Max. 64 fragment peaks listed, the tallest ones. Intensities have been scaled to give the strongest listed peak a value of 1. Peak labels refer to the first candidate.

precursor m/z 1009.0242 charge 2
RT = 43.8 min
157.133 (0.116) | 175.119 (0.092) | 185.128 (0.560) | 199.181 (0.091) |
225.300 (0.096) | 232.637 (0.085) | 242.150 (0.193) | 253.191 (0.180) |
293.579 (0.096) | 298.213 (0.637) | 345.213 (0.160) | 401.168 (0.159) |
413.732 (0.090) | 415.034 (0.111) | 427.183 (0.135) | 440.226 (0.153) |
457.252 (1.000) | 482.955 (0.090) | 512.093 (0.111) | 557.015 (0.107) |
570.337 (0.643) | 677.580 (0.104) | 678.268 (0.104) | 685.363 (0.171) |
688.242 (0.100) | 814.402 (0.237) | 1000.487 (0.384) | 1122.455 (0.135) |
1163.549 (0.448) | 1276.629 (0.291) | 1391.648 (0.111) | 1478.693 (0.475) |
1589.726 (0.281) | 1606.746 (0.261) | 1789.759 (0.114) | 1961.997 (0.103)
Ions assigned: 157.133 [a_2], 175.119 [y_1], 185.128 [b_2], 242.150 [int. IQ], 298.213 [b_3], 440.226 [y_4-NH3], 457.252 [y_4], 570.337 [y_5], 685.363 [y_6], 814.402 [y_7], 1000.487 [y_8], 1163.549 [y_9], 1276.629 [y_10], 1391.648 [y_11], 1478.693 [y_12], 1589.726 [y_13-NH3], 1606.746 [y_13]
Call: IALIQSDLYWEDIPANR [near certain, 99%]
Modified residues: none
Calculated mass: 2016.0316 Da
Mass error: +1.1 ppm
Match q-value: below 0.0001
Source protein: Omega-amidase YafV (Fjoh_0664, A5FM72)
Organism: Flavobacterium johnsoniae
Observed mass: 2016.034 Da
Residues whose order the peaks leave open: I1-A2, P14-N16

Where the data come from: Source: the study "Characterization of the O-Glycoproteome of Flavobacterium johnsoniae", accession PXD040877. Material from Flavobacterium johnsoniae UW101 was analysed. The sample: strain: UW101; extract: SDS-PAGE gel bands, trypsin digest. The peptides come from proteins digested with trypsin. Acquired on Orbitrap Fusion Lumos.